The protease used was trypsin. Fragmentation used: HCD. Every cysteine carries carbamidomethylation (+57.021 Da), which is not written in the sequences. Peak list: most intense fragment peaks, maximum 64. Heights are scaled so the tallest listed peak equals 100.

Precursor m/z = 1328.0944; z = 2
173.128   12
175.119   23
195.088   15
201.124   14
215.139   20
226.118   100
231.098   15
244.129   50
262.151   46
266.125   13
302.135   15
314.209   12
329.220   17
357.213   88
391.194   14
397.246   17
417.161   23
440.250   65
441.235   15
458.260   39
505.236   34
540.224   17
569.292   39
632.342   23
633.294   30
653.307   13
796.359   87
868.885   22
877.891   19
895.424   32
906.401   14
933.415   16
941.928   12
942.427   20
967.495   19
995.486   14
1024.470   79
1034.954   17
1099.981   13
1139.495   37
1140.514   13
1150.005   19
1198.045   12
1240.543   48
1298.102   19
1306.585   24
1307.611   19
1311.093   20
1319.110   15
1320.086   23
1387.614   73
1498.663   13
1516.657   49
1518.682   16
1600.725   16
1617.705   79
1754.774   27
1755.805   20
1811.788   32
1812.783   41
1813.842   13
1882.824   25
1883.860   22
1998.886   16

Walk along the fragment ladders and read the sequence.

Precursor record: m/z 1328.0944 | charge 2+ | neutral mass 2654.174 Da.

With water plus a proton (19.018) as the starting point, the y ladder from the C-terminus reads:
y1 175.119: +156.101 = R
y2 262.151: +87.032 = S
y3 391.194: +129.043 = E
y4 505.236: +114.042 = N
y5 633.294: +128.058 = Q
y6 796.359: +163.065 = Y
y7 895.424: +99.065 = V
y8 1024.470: +129.046 = E
y9 1139.495: +115.025 = D
y10 1240.543: +101.048 = T
y11 1387.614: +147.071 = F
y12 1516.657: +129.043 = E
y13 1617.705: +101.048 = T
y14 1754.774: +137.069 = H
y15 1811.788: +57.014 = G
y16 1882.824: +71.036 = A
Taking the last y ion from MH+ leaves 772.36 = a gap (residues unknown)

b series, reading in from the N-terminus, initial value a proton (1.007):
b2 244.129: +243.122 = possibly D + K, or R + S
b3 357.213: +113.084 = L/I
b4 458.260: +101.047 = T

Across the two ladders, b 458.260 to the complement of y 1882.824: 315.10 = possibly E + W

The steps fix {243.122}LT{315.10}AGHTEFTDEVYQNESR, where a mass stands for residues that they leave open. Mass does not tell L from I, so L stands for either.

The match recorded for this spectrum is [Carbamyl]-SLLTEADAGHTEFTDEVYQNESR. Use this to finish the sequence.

243.122 = [Carbamyl]-SL (calculated 243.122)
315.10 = EAD (calculated 315.107)
Whole peptide: calculated 2654.173 Da, measured 2654.174.

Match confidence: confident, 99%
Peak annotations:
m/z 175.119: y1
m/z 262.151: y2
m/z 391.194: y3
m/z 505.236: y4
m/z 633.294: y5
m/z 796.359: y6
m/z 895.424: y7
m/z 1024.470: y8
m/z 1139.495: y9
m/z 1240.543: y10
m/z 1387.614: y11
m/z 1516.657: y12
m/z 1617.705: y13
m/z 1754.774: y14
m/z 877.891: y14^2
m/z 1811.788: y15
m/z 906.401: y15^2
m/z 1882.824: y16
m/z 1034.954: y18^2
m/z 1150.005: y20^2
m/z 244.129: b2
m/z 357.213: b3
m/z 458.260: b4
m/z 868.885: y14-H2O^2
m/z 226.118: b2-H2O
m/z 440.250: b4-H2O
m/z 569.292: b5-H2O
m/z 329.220: a3
m/z 195.088: int(GH)
m/z 215.139: int(LT)
m/z 231.098: int(TE)
m/z 266.125: int(AGH)
m/z 302.135: int(TEA)
m/z 417.161: int(TEAD)
m/z 1812.783: y15+i